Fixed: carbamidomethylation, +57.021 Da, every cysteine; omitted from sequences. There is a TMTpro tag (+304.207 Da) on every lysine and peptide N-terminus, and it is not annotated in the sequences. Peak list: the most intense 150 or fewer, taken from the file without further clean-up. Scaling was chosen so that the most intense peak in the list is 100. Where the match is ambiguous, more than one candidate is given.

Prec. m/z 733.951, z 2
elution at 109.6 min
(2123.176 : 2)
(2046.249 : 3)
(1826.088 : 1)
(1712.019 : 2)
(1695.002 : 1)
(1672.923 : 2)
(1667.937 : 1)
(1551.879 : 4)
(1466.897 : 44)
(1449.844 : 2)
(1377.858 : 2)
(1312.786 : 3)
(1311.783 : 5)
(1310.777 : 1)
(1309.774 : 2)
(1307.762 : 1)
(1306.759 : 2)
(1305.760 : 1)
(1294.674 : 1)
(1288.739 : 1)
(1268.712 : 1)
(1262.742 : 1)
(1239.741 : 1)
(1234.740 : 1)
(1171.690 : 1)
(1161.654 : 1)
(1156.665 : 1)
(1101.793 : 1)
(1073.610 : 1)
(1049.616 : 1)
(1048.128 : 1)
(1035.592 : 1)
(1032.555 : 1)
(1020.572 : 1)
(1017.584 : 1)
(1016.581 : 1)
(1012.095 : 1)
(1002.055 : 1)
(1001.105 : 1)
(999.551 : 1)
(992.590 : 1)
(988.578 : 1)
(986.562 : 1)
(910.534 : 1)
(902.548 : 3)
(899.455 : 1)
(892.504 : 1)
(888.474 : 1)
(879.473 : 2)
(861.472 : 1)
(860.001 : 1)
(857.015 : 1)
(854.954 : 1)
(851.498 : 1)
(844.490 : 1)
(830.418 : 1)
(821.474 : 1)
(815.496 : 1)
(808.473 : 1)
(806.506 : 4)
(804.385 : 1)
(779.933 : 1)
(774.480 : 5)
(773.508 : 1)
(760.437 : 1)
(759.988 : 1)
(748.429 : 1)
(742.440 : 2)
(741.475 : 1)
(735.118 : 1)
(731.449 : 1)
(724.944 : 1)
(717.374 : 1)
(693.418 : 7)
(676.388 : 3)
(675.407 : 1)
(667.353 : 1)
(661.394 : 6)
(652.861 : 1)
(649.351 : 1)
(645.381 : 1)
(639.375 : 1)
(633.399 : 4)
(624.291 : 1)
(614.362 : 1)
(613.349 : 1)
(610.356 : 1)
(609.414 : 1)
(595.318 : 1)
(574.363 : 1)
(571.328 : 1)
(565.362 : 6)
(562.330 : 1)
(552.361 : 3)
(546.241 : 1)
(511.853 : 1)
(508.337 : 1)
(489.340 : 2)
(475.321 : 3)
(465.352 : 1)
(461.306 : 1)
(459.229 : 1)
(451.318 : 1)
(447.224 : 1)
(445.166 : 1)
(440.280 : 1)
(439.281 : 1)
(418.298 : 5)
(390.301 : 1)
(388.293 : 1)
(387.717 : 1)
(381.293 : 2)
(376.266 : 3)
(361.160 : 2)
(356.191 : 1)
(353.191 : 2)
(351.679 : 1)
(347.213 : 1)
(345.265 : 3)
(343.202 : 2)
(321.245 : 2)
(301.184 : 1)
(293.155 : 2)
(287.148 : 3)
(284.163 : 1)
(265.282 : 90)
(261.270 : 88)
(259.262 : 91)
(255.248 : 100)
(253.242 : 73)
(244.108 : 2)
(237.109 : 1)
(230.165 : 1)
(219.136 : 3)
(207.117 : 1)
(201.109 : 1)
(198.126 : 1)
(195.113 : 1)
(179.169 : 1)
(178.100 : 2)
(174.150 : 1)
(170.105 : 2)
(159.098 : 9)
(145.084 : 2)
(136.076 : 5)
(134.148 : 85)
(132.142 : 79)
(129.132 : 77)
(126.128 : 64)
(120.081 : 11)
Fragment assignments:
- 451.32: y1+
- 565.36: y2+
- 693.42: y3+
- 806.51: y4+
- 992.59: y5+
- 1049.62: y6+
- 418.30: b1+
- 475.32: b2+
- 661.39: b3+
- 774.48: b4+
- 902.55: b5+
- 1016.58: b6+
- 675.41: y3-H2O+
- 676.39: y3-NH3+
- 999.55: b6-NH3+
- 390.30: a1+
- 633.40: a3+
- 724.94: precursor-H2O++
- 1466.90: precursor+
- 126.13: reporter ion
- 129.13: reporter ion
- 132.14: reporter ion
- 134.15: reporter ion
- 1017.58: b6+ 13C
Putative IDs: {"LGWIQNK": "leaning"}
Precursor neutral mass: 1465.887 Da

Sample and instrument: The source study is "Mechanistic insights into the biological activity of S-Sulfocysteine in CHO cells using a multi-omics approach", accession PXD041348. Sample species: Cricetulus griseus. Recorded for this sample: run type: fraction series; strain: CHO-K1 GS; material: cells; extract: tryptic peptides, high pH reversed-phase fraction; fraction: fraction 4. Proteins were proteolysed with trypsin. The data come from timsTOF Pro.